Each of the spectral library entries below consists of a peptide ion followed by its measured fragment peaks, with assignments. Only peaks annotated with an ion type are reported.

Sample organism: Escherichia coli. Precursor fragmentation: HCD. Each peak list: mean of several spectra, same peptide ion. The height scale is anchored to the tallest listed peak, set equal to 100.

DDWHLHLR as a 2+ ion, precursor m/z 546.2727
86.10[25] imm. L/I
88.04[3] a1
110.07[100] imm. H
112.09[5] imm. R-NH3
157.11[3] y1-H2O
158.09[4] y1-NH3
159.09[84] imm. W
175.12[52] y1
203.07[5] a2
231.06[4] b2
271.18[5] y2-NH3
288.20[49] y2
296.15[5] internal WH-CO
324.14[16] internal WH
338.21[57] y5^2
364.23[3] internal LHL
408.23[8] y3-NH3
422.73[22] y6-NH3^2
425.26[64] y3
431.25[22] y6^2
437.23[4] internal WHL
439.17[3] internal DWH
488.76[8] y7^2
521.32[5] y4-NH3
526.20[12] a4
537.27[4] precursor-H2O^2
537.76[3] precursor-NH3^2
538.35[94] y4
554.20[20] b4
639.29[3] a5
658.38[4] y5-NH3
667.28[8] b5
675.40[55] y5
804.34[3] b6
861.48[6] y6
Assignment confidence: 0.99